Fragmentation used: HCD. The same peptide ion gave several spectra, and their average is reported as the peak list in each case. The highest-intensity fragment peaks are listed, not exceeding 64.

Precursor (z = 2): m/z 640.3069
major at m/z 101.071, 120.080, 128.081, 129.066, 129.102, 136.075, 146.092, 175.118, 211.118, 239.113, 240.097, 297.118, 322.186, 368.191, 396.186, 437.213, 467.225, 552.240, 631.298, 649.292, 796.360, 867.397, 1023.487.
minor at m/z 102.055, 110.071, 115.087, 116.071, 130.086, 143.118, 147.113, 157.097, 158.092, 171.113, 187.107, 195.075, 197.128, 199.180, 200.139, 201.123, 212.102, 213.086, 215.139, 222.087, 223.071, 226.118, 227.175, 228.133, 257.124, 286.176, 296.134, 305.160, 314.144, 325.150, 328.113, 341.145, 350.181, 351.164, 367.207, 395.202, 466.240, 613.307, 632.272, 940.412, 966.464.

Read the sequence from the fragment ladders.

Neutral precursor mass: 1278.599 Da, from m/z 640.3069 at charge 2+.

y ions, from the C-terminus, starting at water plus a proton (19.018):
y1 175.118: +156.100 = R
y2 322.186: +147.068 = F
y3 437.213: +115.027 = D
y4 552.240: +115.027 = perhaps D
y5 649.292: +97.052 = P
y6 796.360: +147.068 = F
y7 867.397: +71.037 = A
y8 966.464: +99.067 = V
y9 1023.487: +57.023 = G
Spacing between the final y ion and MH+: 256.12 = perhaps Q + Q

b series, reading in from the N-terminus, initial value a proton (1.007):
b2 257.124: +256.117 = perhaps Q + Q
b3 314.144: +57.020 = G

From these steps alone: <256.117>GVAFP<115.027>DFR.

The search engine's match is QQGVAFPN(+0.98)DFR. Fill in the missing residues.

QQ weighs 256.117, for the gap of 256.117.
N(+0.98) weighs 115.027, for the gap of 115.027.
Calculated mass 1278.599 Da; observed 1278.599 Da.

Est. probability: 99%
Annotation:
  322.186 y2
  649.292 y5
  867.397 y7
  129.102 GV-CO internal
  396.186 b4-NH3
  1023.487 y9
  437.213 y3
  297.118 b3-NH3
  175.118 y1
  120.080 imm(F)
  240.097 b2-NH3
  796.360 y6
  239.113 b2-H2O
  101.071 a1
  467.225 b5-NH3
  552.240 y4
  395.202 b4-H2O
  143.118 VA-CO internal
  940.412 b9-H2O
  257.124 b2
  296.134 b3-H2O
  466.240 b5-H2O
  228.133 GVA internal
  328.113 PN(+0.98)D internal
  158.092 y1-NH3
  305.160 y2-NH3
  613.307 b6-H2O
  314.144 b3
  325.150 y5^2+
  966.464 y8
  171.113 VA internal
  213.086 PN(+0.98) internal
  157.097 GV internal